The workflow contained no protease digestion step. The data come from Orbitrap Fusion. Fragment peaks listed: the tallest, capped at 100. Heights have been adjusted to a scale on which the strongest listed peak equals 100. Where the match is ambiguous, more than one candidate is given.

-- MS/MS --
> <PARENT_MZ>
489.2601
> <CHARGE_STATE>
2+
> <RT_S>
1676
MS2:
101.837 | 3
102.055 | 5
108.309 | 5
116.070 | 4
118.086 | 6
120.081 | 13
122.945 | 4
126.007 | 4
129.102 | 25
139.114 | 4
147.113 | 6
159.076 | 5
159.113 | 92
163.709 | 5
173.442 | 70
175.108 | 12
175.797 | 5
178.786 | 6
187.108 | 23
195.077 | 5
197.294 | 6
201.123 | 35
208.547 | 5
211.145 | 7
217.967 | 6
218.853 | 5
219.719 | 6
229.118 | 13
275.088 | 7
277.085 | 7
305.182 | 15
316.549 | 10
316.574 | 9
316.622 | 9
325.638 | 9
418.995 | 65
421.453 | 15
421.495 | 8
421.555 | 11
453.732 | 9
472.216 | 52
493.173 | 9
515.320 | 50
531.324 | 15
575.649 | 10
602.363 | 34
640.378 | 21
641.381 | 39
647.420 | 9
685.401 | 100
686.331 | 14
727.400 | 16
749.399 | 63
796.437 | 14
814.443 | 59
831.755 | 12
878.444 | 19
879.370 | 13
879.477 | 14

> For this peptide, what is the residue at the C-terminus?
Valine (V).

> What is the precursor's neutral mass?
976.506 Da = 2 × (m/z − 1.00728).

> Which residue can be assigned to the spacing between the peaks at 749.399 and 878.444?
Taking the difference yields 129.045, in agreement with glutamate (E), residue mass 129.043.

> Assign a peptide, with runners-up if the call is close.
1. VEM[Oxidation]ARVTGV - 0.98

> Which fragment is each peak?
y1 118.086
y2 175.108
y5 531.324
y6 602.363
y7 749.399
y8 878.444
b2 229.118
y7-CH4SO 685.401
y8-CH4SO 814.443
b8-CH4SO 796.437
a2 201.123
imm(E) 102.055

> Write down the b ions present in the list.
b2.

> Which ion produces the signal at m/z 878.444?
m/z 878.444 represents y8, namely the last 8 residues (EMARVTGV), charge 1+.

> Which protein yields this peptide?
DNA polymerase delta catalytic subunit (POLD1, P28340), residues 533 to 541.

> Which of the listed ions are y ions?
y1, y2, y5, y6, y7 and y8.